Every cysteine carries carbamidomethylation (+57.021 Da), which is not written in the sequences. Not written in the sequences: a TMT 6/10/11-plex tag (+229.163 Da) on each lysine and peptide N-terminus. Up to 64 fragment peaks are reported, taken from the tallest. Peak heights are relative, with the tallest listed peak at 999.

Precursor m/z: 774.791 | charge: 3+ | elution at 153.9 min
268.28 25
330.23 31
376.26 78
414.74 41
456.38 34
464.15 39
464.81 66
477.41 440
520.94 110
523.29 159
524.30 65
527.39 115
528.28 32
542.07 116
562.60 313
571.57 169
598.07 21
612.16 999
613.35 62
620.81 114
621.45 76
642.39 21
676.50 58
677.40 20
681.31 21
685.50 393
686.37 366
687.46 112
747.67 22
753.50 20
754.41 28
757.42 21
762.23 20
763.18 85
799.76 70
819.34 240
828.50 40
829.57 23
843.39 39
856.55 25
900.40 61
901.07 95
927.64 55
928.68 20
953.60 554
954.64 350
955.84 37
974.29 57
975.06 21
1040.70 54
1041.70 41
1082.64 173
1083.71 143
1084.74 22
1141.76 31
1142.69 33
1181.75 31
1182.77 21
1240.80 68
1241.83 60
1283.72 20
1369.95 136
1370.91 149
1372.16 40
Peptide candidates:
1) ILAPGM[+15.9949]VLTVEPGIYFK | very high, 99%
Modifications: oxidation on M6; Elemental formula: C105[13C]8H182N20[15N]2O27S; Matched intensity: 76%; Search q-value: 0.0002; Protein match: Xaa-Pro dipeptidase (PAPYR_15, A0ABQ8V168); Protein positions: 405-421; Organism: Paratrimastix pyriformis; Observed mass: 2321.351 Da; Residues the ladder does not order: I1-L2, P4-M6, G13-I14
Labelled peaks:
268.28 25 ?
330.23 31 ?
376.26 78 y1
414.74 41 ?
456.38 34 b2
464.15 39 ?
464.81 66 ?
477.41 440 y6 2+
520.94 110 b8 2+
523.29 159 y2
524.30 65 y2 iso1
527.39 115 b3
528.28 32 b3 iso1
542.07 116 y7 2+
562.60 313 b9-H2O 2+
571.57 169 b9 2+
598.07 21 ?
612.16 999 b10-H2O 2+
613.35 62 ?
620.81 114 b10 2+
621.45 76 ?
642.39 21 ?
676.50 58 b11-H2O 2+
677.40 20 ?
681.31 21 ?
685.50 393 b11 2+
686.37 366 ?
687.46 112 ?
747.67 22 ?
753.50 20 b13-H2O 2+
754.41 28 ?
757.42 21 ?
762.23 20 ?
763.18 85 ?
799.76 70 ?
819.34 240 b14 2+
828.50 40 b6
829.57 23 b6 iso1
843.39 39 ?
856.55 25 y5
900.40 61 ?
901.07 95 ?
927.64 55 b7
928.68 20 b7 iso1
953.60 554 y6
954.64 350 y6 iso1
955.84 37 ?
974.29 57 b16 2+
975.06 21 ?
1040.70 54 b8
1041.70 41 b8 iso1
1082.64 173 y7
1083.71 143 y7 iso1
1084.74 22 ?
1141.76 31 b9
1142.69 33 ?
1181.75 31 y8
1182.77 21 y8 iso1
1240.80 68 b10
1241.83 60 b10 iso1
1283.72 20 ?
1369.95 136 b11
1370.91 149 ?
1372.16 40 ?

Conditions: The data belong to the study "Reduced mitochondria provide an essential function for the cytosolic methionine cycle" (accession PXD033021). Origin (species): Paratrimastix pyriformis. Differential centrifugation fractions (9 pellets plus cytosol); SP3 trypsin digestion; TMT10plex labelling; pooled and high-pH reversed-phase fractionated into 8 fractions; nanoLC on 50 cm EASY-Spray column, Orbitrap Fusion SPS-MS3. The sample: material: cells; tmt channels: differential centrifugation subcellular fractions (LOPIT). Protein cleavage by trypsin. Instrument = Orbitrap Fusion; fragmentation = CID. Fragment m/z values are accurate only to about 0.5.